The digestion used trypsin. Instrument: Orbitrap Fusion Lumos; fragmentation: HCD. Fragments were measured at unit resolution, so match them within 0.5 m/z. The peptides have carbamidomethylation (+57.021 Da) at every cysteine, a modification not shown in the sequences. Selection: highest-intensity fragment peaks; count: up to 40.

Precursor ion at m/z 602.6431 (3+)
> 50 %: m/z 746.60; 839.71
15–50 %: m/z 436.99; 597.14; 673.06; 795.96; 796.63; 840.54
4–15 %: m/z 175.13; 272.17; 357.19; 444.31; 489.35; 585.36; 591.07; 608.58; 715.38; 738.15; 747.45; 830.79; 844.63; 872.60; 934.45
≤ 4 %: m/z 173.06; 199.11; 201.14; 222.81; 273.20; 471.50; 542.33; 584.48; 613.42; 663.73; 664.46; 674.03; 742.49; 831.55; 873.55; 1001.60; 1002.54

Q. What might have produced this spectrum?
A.
1. KSVFENNDLEADRLR, 0.99

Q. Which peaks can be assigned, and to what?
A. y1 = 175.13 | b2-NH3 = 199.11 | y7++ = 436.99 | y10++ = 608.58 | y5-NH3 = 613.42 | y11++ or b12-H2O++ = 673.06 | y12++ = 746.60 | y13++ = 795.96 | y14-H2O++ or y14-NH3++ = 830.79 | y14++ = 839.71 | y7 = 872.60 | b8 = 934.45

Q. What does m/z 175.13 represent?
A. Ion: y1. m/z: 175.13. Corresponds to the last residue (R), charge 1+.

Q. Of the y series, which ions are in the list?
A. y1, y7, y10, y12, y13 and y14.